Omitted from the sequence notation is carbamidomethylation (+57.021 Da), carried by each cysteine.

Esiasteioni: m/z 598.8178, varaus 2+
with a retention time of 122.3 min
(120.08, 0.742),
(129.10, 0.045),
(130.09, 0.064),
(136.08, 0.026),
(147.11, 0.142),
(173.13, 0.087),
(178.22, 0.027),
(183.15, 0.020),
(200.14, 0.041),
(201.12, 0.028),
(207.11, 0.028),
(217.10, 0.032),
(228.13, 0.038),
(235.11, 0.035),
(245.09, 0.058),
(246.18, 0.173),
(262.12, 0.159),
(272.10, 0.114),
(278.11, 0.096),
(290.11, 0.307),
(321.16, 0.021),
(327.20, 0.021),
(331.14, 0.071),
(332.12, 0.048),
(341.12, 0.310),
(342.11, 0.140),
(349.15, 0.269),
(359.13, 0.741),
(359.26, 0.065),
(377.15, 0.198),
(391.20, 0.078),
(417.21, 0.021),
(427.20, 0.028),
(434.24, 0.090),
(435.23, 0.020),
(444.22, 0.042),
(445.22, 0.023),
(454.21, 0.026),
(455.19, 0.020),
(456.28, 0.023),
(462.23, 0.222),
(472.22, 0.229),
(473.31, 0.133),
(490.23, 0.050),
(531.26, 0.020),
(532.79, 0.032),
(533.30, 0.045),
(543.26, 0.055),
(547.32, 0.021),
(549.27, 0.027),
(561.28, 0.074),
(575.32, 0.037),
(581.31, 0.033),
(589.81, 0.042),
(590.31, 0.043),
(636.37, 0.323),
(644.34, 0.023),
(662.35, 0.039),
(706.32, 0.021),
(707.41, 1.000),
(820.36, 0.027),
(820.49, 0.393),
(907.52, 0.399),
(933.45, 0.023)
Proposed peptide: NYIASSGPLFK (fairly high, 95%)
PTMs: none; Formula: C56H85N13O16; Bond coverage: 5 of 10; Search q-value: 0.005; Protein's organism: Homo sapiens; Observed mass: 1195.621 Da
Identified fragments:
Imm-F	120.08
y_1-H2O	129.10
y_1-NH3	130.09
Imm-Y	136.08
y_1	147.11
b_2	278.11
b_3	391.20
a_4	434.24
b_4-H2O	444.22
b_4	462.23
b_5-H2O	531.26
y_10-H2O²⁺	532.79
b_5	549.27
parent-H2O²⁺	589.81
parent-H2O²⁺ isotope	590.31

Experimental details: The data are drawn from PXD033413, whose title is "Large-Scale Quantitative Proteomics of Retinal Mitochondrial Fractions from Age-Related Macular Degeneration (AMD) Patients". The sample under study is from Homo sapiens. Conditions of this sample: material: retinal pigment epithelium, organelle-enriched fraction; clinical group: no AMD (Minnesota Grading System stage 1). Proteins were digested with trypsin. Measured on Orbitrap Fusion Lumos.